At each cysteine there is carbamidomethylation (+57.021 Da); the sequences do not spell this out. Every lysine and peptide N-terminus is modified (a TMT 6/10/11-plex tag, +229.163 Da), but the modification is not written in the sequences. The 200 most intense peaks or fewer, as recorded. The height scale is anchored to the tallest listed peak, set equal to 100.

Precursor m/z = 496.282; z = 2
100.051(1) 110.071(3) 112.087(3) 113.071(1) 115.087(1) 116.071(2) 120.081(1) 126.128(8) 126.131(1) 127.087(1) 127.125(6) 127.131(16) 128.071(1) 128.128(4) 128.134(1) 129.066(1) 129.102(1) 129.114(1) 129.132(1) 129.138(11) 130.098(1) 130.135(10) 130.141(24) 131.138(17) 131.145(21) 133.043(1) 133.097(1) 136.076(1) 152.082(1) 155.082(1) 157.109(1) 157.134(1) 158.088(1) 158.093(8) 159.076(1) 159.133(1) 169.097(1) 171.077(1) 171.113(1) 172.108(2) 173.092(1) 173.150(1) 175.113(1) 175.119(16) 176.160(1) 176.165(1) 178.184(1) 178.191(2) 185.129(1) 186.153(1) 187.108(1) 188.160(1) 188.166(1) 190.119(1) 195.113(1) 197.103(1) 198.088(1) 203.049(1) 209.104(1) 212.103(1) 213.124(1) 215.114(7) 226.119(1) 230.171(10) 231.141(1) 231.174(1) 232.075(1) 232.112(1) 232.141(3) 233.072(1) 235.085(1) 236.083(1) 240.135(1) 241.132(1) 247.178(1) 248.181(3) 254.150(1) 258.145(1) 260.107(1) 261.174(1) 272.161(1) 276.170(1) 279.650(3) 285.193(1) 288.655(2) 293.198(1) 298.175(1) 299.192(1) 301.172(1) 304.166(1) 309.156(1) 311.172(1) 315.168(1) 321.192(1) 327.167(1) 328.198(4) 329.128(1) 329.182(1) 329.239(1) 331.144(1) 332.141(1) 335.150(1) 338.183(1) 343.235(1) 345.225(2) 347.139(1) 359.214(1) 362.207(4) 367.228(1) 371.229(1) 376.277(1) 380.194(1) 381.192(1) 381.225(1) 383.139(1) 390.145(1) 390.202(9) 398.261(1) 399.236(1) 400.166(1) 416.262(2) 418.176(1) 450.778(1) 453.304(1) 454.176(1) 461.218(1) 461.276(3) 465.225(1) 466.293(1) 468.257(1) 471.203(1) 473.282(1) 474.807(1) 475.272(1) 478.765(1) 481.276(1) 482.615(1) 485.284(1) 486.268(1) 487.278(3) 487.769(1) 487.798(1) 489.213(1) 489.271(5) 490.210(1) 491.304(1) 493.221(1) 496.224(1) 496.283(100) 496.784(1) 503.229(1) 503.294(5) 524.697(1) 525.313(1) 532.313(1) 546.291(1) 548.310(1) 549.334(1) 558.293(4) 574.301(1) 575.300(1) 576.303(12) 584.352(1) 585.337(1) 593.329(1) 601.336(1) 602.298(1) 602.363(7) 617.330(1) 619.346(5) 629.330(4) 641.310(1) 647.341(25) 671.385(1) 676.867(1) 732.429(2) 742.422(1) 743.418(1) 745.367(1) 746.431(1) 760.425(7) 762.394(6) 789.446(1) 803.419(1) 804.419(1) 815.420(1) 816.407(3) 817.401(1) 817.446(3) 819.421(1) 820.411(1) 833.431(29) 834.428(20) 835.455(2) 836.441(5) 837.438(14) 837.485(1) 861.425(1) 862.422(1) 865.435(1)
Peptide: CVSALGR (0.99)
Mods: only the fixed ones
Chemical formula: C38[13C]4H75N12[15N]O12S
Backbone bonds with an ion: 6 of 6
Source protein: Transforming growth factor beta-1-induced transcript 1 protein (TGFB1I1, O43294)
Species: Homo sapiens
Order not shown by the fragments: none
Identified fragments:
- 175.119: y1
- 232.141: y2
- 345.225: y3
- 416.262: y4
- 503.294: y5
- 602.363: y6
- 390.202: b1
- 489.271: b2
- 576.303: b3
- 647.341: b4
- 760.425: b5
- 817.446: b6
- 157.109: y1-18
- 158.093: y1-17
- 215.114: y2-17
- 328.198: y3-17
- 399.236: y4-17
- 485.284: y5-18
- 486.268: y5-17
- 584.352: y6-18
- 585.337: y6-17
- 558.293: b3-18
- 629.330: b4-18
- 362.207: a1
- 461.276: a2
- 548.310: a3
- 619.346: a4
- 732.429: a5
- 789.446: a6
- 487.278: parent-18(2+)
- 487.769: parent-17(2+)
- 496.283: parent(2+)
- 157.134: internal AL-28
- 159.076: internal SA
- 169.097: internal VS-18
- 171.113: internal LG
- 185.129: internal AL
- 187.108: internal VS
- 240.135: internal VSA-18
- 254.150: internal SAL-18
- 258.145: internal VSA
- 272.161: internal SAL
- 329.182: internal SALG
- 371.229: internal VSAL
- 112.087: imm. R-17
- 129.114: imm. R
- 133.043: imm. C(cam)
- 230.171: cleaved tag
- 126.128: reporter ion
- 126.131: reporter ion
- 127.125: reporter ion
- 127.131: reporter ion
- 128.128: reporter ion
- 128.134: reporter ion
- 129.132: reporter ion
- 129.138: reporter ion
- 130.135: reporter ion
- 130.141: reporter ion
- 131.138: reporter ion
- 131.145: reporter ion
- 231.174: cleaved tag isotope
- 496.784: parent(2+) isotope

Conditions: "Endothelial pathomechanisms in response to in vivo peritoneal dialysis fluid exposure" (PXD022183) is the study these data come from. The material is from Homo sapiens. The study examines how exposure to conventional glucose-based peritoneal dialysis fluid changes the proteome of peritoneal vascular endothelium. Omental arterioles were micro-dissected from biopsies of children on peritoneal dialysis and of age-matched controls with normal renal function, then compared by TMT multiplexed proteomics; a parallel in vitro endothelial cell model tested dialysis fluid with and without alanyl-glutamine. enzyme=trypsin. These are HCD spectra acquired on Q Exactive.